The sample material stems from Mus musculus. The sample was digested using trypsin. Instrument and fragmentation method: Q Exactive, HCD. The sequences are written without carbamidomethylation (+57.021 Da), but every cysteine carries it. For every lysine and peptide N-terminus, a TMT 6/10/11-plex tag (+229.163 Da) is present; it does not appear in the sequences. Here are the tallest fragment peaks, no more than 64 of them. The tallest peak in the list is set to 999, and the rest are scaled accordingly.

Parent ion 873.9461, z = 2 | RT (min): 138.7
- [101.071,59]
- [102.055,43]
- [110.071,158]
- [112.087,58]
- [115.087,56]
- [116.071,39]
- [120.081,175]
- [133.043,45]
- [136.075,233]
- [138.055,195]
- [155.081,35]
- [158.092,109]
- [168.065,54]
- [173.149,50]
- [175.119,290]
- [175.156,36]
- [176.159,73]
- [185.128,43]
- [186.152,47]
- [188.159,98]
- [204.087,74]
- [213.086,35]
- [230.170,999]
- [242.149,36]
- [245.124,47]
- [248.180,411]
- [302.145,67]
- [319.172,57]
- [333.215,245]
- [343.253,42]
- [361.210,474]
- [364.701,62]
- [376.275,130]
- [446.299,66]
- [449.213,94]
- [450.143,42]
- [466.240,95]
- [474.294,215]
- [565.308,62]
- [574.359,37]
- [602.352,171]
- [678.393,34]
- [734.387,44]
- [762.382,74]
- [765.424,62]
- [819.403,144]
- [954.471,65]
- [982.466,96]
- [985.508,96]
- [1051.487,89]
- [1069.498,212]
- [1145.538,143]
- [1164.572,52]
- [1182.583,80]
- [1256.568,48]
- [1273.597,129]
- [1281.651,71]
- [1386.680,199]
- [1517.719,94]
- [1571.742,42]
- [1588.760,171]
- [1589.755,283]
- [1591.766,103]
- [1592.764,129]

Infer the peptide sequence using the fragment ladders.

Precursor: m/z 873.9461; charge: 2+; neutral mass: 1745.878 Da.

y-ion series, C-terminus onward, starting at 19.018 (water plus a proton):
y1 175.119: +156.101 = R
y3 319.172: +144.053 = possibly G + S (order not shown)
y4 466.240: +147.068 = F
y5 565.308: +99.068 = V
y6 678.393: +113.085 = L/I
y7 765.424: +87.031 = S
y9 985.508: +220.084 = possibly G + Y (order not shown)
y10 1145.538: +160.030 = C(+57.02)
y11 1273.597: +128.059 = Q
y12 1386.680: +113.083 = L/I
Subtract the last y ion from the whole peptide (MH+): 360.20 = M with the terminal +229.16

The b ions, taken from the N-terminus, build up from a proton (1.007):
b1 361.210: +360.203 = M with the terminal +229.16
b2 474.294: +113.084 = L/I
b3 602.352: +128.058 = Q
b4 762.382: +160.030 = C(+57.02)
b5 819.403: +57.021 = G
b6 982.466: +163.063 = Y
b7 1069.498: +87.032 = S
b8 1182.583: +113.085 = L/I
b9 1281.651: +99.068 = V

Reading, N- to C-terminus: MLQCGYSLVF[gap 144.053]R (unresolved stretches are given as masses). Leu and Ile weigh the same, so both are written L.

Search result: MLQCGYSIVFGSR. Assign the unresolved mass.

Gap 144.053 -> GS (144.053)
Its calculated mass is 1745.880 Da, and the precursor gives 1745.878.

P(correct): 0.99
What each peak is: Q immonium = 101.071; R-NH3 immonium = 112.087; F immonium = 120.081; C(cam) immonium = 133.043; Y immonium = 136.075; y1-NH3 = 158.092; y1 = 175.119; intact tag = 230.170; internal LQ = 242.149; y2-NH3 = 245.124; y3-NH3 = 302.145; y3 = 319.172; a1 = 333.215; b1 = 361.210; a2 = 446.299; y4-NH3 = 449.213; y4 = 466.240; b2 = 474.294; y5 = 565.308; a3 = 574.359; b3 = 602.352; y6 = 678.393; a4 = 734.387; b4 = 762.382; y7 = 765.424; b5 = 819.403; a6 = 954.471; b6 = 982.466; y9 = 985.508; b7-H2O = 1051.487; b7 = 1069.498; y10 = 1145.538; b8-H2O = 1164.572; b8 = 1182.583; y11-NH3 = 1256.568; y11 = 1273.597; b9 = 1281.651; y12 = 1386.680